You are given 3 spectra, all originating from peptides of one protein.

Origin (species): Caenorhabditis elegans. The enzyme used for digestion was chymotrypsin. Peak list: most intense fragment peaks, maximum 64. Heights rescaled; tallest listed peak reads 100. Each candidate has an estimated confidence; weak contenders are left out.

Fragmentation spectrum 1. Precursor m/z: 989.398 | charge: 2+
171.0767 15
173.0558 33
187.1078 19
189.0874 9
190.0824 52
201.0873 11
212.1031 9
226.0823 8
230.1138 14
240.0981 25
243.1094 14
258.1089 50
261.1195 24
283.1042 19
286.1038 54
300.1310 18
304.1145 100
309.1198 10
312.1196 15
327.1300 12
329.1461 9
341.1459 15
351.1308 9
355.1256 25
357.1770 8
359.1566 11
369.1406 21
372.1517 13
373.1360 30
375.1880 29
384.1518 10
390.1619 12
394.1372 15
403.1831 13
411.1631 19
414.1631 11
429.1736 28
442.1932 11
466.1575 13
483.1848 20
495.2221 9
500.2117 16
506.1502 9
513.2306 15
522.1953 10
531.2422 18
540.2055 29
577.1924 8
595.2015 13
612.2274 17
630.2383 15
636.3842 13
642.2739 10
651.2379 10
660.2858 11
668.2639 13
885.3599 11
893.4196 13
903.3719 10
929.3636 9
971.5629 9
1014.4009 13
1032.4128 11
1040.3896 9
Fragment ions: b2-H2O+ = 171.0767, y2-NH3+ = 173.0558, b2+ = 189.0874, y2+ = 190.0824, int. AE = 201.0873, int. QE-CO = 230.1138, int. QE-H2O = 240.0981, y3-H2O+ = 243.1094, int. QE = 258.1089, y3+ = 261.1195, b3-H2O+ = 286.1038, int. GNQ = 300.1310, b3+ = 304.1145, int. QEA = 329.1461, int. VGAE = 357.1770, int. SDVG = 359.1566, y4-H2O+ = 372.1517, y4-NH3+ = 373.1360, a4+ = 375.1880, y4+ = 390.1619, b4+ = 403.1831, int. QEGN = 429.1736, b5-H2O+ = 442.1932, y5-H2O+ = 500.2117, b6-H2O+ = 513.2306, b6+ = 531.2422, b7-H2O+ = 642.2739, b7+ = 660.2858, b9-H2O+ = 885.3599, b9+ = 903.3719, y9-NH3+ = 929.3636, b10-H2O+ = 1014.4009, b10+ = 1032.4128
Assignment: TSDVGAEDQEQEGNQEAGN
Probability: 0.99

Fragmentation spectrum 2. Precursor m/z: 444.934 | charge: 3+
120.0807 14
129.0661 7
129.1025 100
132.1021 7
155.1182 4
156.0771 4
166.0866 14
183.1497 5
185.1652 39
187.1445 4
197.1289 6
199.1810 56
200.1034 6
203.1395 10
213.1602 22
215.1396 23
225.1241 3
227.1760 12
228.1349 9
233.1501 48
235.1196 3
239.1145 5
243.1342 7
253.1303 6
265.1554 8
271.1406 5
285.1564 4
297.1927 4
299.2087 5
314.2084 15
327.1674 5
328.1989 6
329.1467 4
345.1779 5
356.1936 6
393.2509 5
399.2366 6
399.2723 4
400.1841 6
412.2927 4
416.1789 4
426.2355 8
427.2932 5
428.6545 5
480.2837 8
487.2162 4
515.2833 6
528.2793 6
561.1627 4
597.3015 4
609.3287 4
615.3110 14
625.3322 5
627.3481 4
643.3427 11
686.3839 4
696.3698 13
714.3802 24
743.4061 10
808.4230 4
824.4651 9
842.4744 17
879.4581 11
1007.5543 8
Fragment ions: F immonium = 120.0807, y1+ = 166.0866, y3++ = 197.1289, a2+ = 199.1810, int. AGA = 200.1034, b2+ = 227.1760, y2+ = 265.1554, int. AGAA = 271.1406, int. VKA = 299.2087, int. ESK-H2O = 327.1674, int. KAGA = 328.1989, int. GAAE = 329.1467, int. ESK = 345.1779, y3+ = 393.2509, int. IVKA = 412.2927, y4+ = 480.2837, y5+ = 609.3287, y8+ = 808.4230, y9+ = 879.4581, y10+ = 1007.5543
Assignment: LIVKAGAAESKVF
Probability: 0.99

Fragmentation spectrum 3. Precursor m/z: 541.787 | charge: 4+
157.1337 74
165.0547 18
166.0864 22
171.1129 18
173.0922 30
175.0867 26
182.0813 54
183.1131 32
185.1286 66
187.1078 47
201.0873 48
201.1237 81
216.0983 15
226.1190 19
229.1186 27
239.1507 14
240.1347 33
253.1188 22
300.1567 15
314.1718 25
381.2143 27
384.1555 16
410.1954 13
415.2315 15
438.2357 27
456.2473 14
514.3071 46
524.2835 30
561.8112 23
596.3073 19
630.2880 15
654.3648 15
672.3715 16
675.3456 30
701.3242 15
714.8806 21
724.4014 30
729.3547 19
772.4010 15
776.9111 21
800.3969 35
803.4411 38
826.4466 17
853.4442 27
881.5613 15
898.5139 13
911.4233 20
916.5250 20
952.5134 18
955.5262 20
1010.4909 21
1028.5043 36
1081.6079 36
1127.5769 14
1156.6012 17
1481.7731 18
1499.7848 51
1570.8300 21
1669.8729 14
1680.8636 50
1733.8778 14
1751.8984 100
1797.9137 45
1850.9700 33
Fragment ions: a2+ = 157.1337, y1+ = 182.0813, b2+ = 185.1286, y2+ = 253.1188, int. AEV = 300.1567, b3+ = 314.1718, y3+ = 381.2143, int. SQKA = 415.2315, y10++ = 561.8112, y5+ = 596.3073, y6+ = 724.4014, y7+ = 853.4442, y8+ = 952.5134, y15+ = 1680.8636, y16-H2O+ = 1733.8778, y16+ = 1751.8984, y17+ = 1850.9700
Assignment: LAEVASEDRAAVVEKSQKAY
Probability: 0.99

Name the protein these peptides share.
14-3-3-like protein 1 (par-5, P41932).

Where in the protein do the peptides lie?
LIVKAGAAESKVF (107-119), LAEVASEDRAAVVEKSQKAY (131-150), TSDVGAEDQEQEGNQEAGN (230-248).

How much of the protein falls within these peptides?
The peptides include 52 of the 248 residues of the protein (21%).